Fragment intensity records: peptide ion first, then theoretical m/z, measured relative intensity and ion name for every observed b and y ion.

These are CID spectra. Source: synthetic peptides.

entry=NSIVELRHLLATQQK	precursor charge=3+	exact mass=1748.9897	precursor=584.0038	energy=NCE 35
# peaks
202.082 | 50 "b2"
275.171 | 10 "y2"
315.166 | 110 "b3"
401.245 | 10 "y7²⁺"
403.230 | 10 "y3"
414.235 | 20 "b4"
469.775 | 70 "y8²⁺"
475.264 | 170 "b8²⁺"
504.278 | 30 "y4"
531.806 | 220 "b9²⁺"
543.277 | 30 "b5"
547.825 | 70 "y9²⁺"
575.315 | 430 "y5"
604.367 | 110 "y10²⁺"
623.867 | 20 "b11²⁺"
668.888 | 280 "y11²⁺"
674.391 | 20 "b12²⁺"
688.399 | 220 "y6"
718.423 | 999 "y12²⁺"
738.420 | 80 "b13²⁺"
774.965 | 480 "y13²⁺"
801.483 | 50 "y7"
802.449 | 80 "b14²⁺"
812.462 | 70 "b7"
818.481 | 90 "y14²⁺"
938.542 | 50 "y8"
949.521 | 30 "b8"
//

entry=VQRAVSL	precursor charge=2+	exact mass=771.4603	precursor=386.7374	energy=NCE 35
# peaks
132.102 | 140 "y1"
219.134 | 729 "y2"
228.134 | 110 "b2"
277.674 | 30 "b5²⁺"
318.202 | 30 "y3"
321.190 | 180 "b6²⁺"
337.203 | 30 "y6²⁺"
455.272 | 70 "b4"
545.341 | 330 "y5"
554.341 | 999 "b5"
641.373 | 320 "b6"
673.399 | 80 "y6"
//

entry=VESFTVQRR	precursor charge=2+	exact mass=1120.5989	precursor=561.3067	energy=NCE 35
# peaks
175.119 | 50 "y1"
229.118 | 150 "b2"
316.150 | 30 "b3"
330.201 | 10 "y5²⁺"
331.220 | 10 "y2"
403.735 | 30 "y6²⁺"
447.251 | 999 "y7²⁺"
459.279 | 20 "y3"
511.773 | 50 "y8²⁺"
659.395 | 20 "y5"
893.495 | 180 "y7"
947.495 | 90 "b8"
//

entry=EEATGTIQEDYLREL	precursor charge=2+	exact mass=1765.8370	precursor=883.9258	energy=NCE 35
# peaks
261.145 | 38 "y2"
330.130 | 51 "b3"
417.246 | 384 "y3"
431.177 | 51 "b4"
469.235 | 51 "y7²⁺"
488.199 | 51 "b5"
530.330 | 256 "y4"
533.264 | 26 "y8²⁺"
589.246 | 102 "b6"
589.806 | 51 "y9²⁺"
640.330 | 90 "y10²⁺"
668.841 | 102 "y11²⁺"
693.393 | 243 "y5"
702.330 | 115 "b7"
719.365 | 269 "y12²⁺"
753.857 | 999 "b13²⁺"
754.883 | 333 "y13²⁺"
808.420 | 359 "y6"
818.378 | 717 "b14²⁺"
819.404 | 512 "y14²⁺"
830.389 | 166 "b8"
937.463 | 307 "y7"
959.432 | 38 "b9"
1065.521 | 589 "y8"
1074.459 | 77 "b10"
1178.605 | 256 "y9"
1237.522 | 51 "b11"
1279.653 | 115 "y10"
1336.674 | 205 "y11"
1350.606 | 128 "b12"
1437.722 | 102 "y12"
1506.707 | 102 "b13"
1508.759 | 77 "y13"
//

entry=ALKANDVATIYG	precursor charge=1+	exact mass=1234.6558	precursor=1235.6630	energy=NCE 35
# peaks
384.261 | 10 "b4"
498.303 | 10 "b5"
613.330 | 90 "b6"
712.399 | 110 "b7"
783.436 | 140 "b8"
884.484 | 100 "b9"
997.568 | 999 "b10"
1051.542 | 30 "y10"
1160.631 | 450 "b11"
//

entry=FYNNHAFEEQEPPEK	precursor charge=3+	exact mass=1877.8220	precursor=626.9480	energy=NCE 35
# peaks
276.155 | 10 "y2"
311.139 | 100 "b2"
338.646 | 20 "b5²⁺"
364.185 | 20 "y6²⁺"
373.208 | 50 "y3"
374.164 | 30 "b6²⁺"
425.182 | 40 "b3"
428.706 | 20 "y7²⁺"
447.698 | 50 "b7²⁺"
470.261 | 759 "y4"
493.227 | 40 "y8²⁺"
512.220 | 170 "b8²⁺"
539.225 | 10 "b4"
566.761 | 60 "y9²⁺"
576.741 | 280 "b9²⁺"
599.304 | 310 "y5"
602.280 | 20 "y10²⁺"
640.770 | 110 "b10²⁺"
670.810 | 50 "y11²⁺"
676.284 | 40 "b5"
705.291 | 460 "b11²⁺"
727.362 | 290 "y6"
747.321 | 80 "b6"
753.818 | 20 "b12²⁺"
784.852 | 999 "y13²⁺"
802.344 | 20 "b13²⁺"
856.405 | 190 "y7"
866.866 | 330 "b14²⁺"
894.389 | 170 "b7"
985.447 | 110 "y8"
1023.432 | 130 "b8"
1132.516 | 20 "y9"
1152.474 | 60 "b9"
1280.533 | 10 "b10"
1409.576 | 20 "b11"
//

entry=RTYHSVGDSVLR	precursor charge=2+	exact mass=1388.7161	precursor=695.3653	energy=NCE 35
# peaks
258.156 | 20 "b2"
288.203 | 20 "y2"
387.271 | 20 "y3"
401.204 | 10 "b7²⁺"
421.219 | 10 "b3"
458.717 | 60 "b8²⁺"
474.303 | 889 "y4"
485.259 | 20 "y9²⁺"
502.233 | 80 "b9²⁺"
551.767 | 50 "b10²⁺"
558.278 | 50 "b4"
566.791 | 30 "y10²⁺"
589.330 | 20 "y5"
608.309 | 40 "b11²⁺"
617.315 | 20 "y11²⁺"
645.310 | 40 "b5"
646.352 | 110 "y6"
744.379 | 50 "b6"
745.420 | 40 "y7"
801.400 | 20 "b7"
832.452 | 130 "y8"
916.427 | 999 "b8"
969.511 | 70 "y9"
1003.459 | 10 "b9"
1102.528 | 60 "b10"
1132.575 | 110 "y10"
1215.612 | 170 "b11"
1233.622 | 70 "y11"
//

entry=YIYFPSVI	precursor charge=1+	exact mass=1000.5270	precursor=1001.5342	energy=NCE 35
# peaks
415.255 | 999 "y4"
440.218 | 60 "b3"
562.324 | 290 "y5"
587.286 | 160 "b4"
684.339 | 70 "b5"
725.387 | 190 "y6"
771.371 | 90 "b6"
870.440 | 619 "b7"
//

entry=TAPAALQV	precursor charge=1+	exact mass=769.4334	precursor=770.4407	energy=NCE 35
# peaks
359.229 | 20 "y3"
412.219 | 50 "b5"
430.266 | 20 "y4"
525.303 | 300 "b6"
598.356 | 999 "y6"
653.362 | 320 "b7"
//

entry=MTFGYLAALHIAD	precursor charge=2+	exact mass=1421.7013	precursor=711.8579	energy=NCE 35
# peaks
205.082 | 20 "y2"
233.095 | 30 "b2"
318.166 | 70 "y3"
320.177 | 10 "y6²⁺"
380.164 | 20 "b3"
412.237 | 20 "y8²⁺"
437.185 | 50 "b4"
455.225 | 420 "y4"
493.769 | 20 "y9²⁺"
522.280 | 20 "y10²⁺"
553.279 | 509 "b10²⁺"
568.309 | 310 "y5"
595.814 | 390 "y11²⁺"
600.249 | 150 "b5"
609.821 | 380 "b11²⁺"
639.346 | 839 "y6"
645.339 | 999 "b12²⁺"
646.338 | 240 "y12²⁺"
784.370 | 280 "b7"
823.467 | 450 "y8"
855.407 | 140 "b8"
968.491 | 220 "b9"
986.531 | 190 "y9"
1043.552 | 220 "y10"
1105.550 | 390 "b10"
1190.620 | 190 "y11"
1218.634 | 200 "b11"
1289.671 | 20 "b12"
1291.668 | 20 "y12"
//

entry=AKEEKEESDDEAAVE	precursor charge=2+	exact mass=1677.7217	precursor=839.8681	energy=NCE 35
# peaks
458.225 | 30 "b4"
518.246 | 20 "y5"
581.249 | 10 "b10²⁺"
586.320 | 30 "b5"
645.770 | 20 "b11²⁺"
681.289 | 70 "b12²⁺"
715.362 | 40 "b6"
716.807 | 470 "b13²⁺"
748.300 | 30 "y7"
766.342 | 999 "b14²⁺"
804.350 | 20 "y14²⁺"
844.405 | 30 "b7"
931.437 | 30 "b8"
964.374 | 10 "y9"
1046.464 | 70 "b9"
1093.417 | 20 "y10"
1161.491 | 60 "b10"
1221.512 | 20 "y11"
1290.533 | 40 "b11"
1350.554 | 10 "y12"
1361.570 | 60 "b12"
1432.607 | 60 "b13"
1479.597 | 10 "y13"
//

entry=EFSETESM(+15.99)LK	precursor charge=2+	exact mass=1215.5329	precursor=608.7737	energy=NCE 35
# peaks
260.197 | 139 "y2"
277.118 | 93 "b2"
362.681 | 23 "y6²⁺"
407.232 | 128 "y3"
427.202 | 46 "y7²⁺"
470.718 | 232 "y8²⁺"
493.193 | 70 "b4"
494.264 | 779 "y4"
544.252 | 70 "y9²⁺"
594.241 | 46 "b5"
623.307 | 523 "y5"
723.283 | 46 "b6"
724.355 | 999 "y6"
810.315 | 12 "b7"
853.397 | 151 "y7"
940.429 | 418 "y8"
957.351 | 81 "b8"
1070.435 | 35 "b9"
//